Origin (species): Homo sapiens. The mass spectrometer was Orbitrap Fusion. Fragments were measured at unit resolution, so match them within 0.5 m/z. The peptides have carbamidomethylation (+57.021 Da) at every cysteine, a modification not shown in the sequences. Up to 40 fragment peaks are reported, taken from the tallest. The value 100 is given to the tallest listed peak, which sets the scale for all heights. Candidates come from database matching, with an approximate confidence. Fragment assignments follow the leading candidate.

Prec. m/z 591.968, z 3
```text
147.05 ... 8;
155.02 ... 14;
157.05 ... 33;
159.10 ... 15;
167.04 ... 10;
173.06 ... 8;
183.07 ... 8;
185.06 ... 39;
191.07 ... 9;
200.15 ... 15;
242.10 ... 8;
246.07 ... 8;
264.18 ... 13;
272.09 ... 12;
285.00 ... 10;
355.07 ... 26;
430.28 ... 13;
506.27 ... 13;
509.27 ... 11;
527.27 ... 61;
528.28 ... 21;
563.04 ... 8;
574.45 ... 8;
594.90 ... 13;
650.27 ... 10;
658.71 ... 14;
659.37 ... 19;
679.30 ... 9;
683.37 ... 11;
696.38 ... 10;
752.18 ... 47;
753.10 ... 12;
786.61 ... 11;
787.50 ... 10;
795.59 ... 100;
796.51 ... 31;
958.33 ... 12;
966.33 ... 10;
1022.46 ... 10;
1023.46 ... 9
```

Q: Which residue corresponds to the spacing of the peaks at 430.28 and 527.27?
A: Observed 96.99, residue mass 97.05, matched to proline (P).

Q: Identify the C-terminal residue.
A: R = arginine.

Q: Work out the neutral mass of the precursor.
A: Multiplying (m/z − 1.00728) by 3 gives a neutral mass of 1772.882 Da.

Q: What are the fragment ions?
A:
242.10,y2+ +GR(+10)
430.28,y4+ +ST
527.27,y5+ +P
264.18,y5++
683.37,y7+ +GV
1022.46,y10+ +PNQ
594.90,y11++ +R(+10)
658.71,y12++ +Q
752.18,y13++ +W
563.04,y15+++ +PS
272.09,b3+ +SPS
509.27,y5-H2O+
157.05,a2+
167.04,b2-H2O+ or y1-H2O+
185.06,y1+ or b2+
786.61,b15-H2O++ or y14-H2O++
795.59,y14++ or b15++
159.10,Imm-W
528.28,y5+ M+1

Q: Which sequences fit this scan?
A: SPSWQR(+10)PNQGVPSTGR(+10) - 99%

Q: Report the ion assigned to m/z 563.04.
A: Peak at m/z 563.04, assigned y15+++: the last 15 residues (PSWQRPNQGVPSTGR), charge 3+.

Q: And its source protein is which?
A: PDZ and LIM domain protein 5 (PDLIM5, Q96HC4), residues 360 to 375.